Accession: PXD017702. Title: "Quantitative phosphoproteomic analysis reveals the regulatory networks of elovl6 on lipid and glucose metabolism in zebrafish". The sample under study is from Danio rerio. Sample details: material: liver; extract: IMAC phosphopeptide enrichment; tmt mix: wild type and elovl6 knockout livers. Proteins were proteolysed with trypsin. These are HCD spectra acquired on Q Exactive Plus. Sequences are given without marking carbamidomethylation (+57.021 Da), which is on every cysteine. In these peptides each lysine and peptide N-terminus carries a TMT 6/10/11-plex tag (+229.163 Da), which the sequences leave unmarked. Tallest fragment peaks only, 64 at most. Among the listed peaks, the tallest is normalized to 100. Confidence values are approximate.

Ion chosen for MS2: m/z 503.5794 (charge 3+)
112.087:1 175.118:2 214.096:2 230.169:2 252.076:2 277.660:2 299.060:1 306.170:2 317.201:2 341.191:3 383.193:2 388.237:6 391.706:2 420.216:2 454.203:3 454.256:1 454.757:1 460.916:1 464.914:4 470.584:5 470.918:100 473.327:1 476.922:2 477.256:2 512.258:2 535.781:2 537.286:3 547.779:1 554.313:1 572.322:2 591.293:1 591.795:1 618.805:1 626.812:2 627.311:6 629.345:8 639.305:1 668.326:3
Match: SAPSGPMGRPS(ph)R
Reliability: almost certain, 99%
Not ruled out: none found
PTMs: phosphorylation on S11
Theoretical neutral mass: 1507.7170 Da
Precursor error: -0.4 ppm
Share of listed intensity explained: 74%
Species: Danio rerio
Neutral mass: 1507.716 Da
Order not shown by the fragments: P3-S4, P6-R9, P10-S11
Interpreted peaks: y_1 175.12, b_1 317.20, b_2 388.24, b_4 572.32, b_5 629.35, b_9^2+ 535.78, y_3-H3PO4 341.19, y_5-H3PO4^2+ 277.66, y_7-H3PO4^2+ 391.71, y_8-H3PO4^2+ 420.22, y_10-H3PO4^2+ 512.26, y_11-H3PO4^2+ 547.78, b_4-H2O 554.31, precursor-H3PO4^3+ 470.92, imm(R-NH3) 112.09, cleaved tag 230.17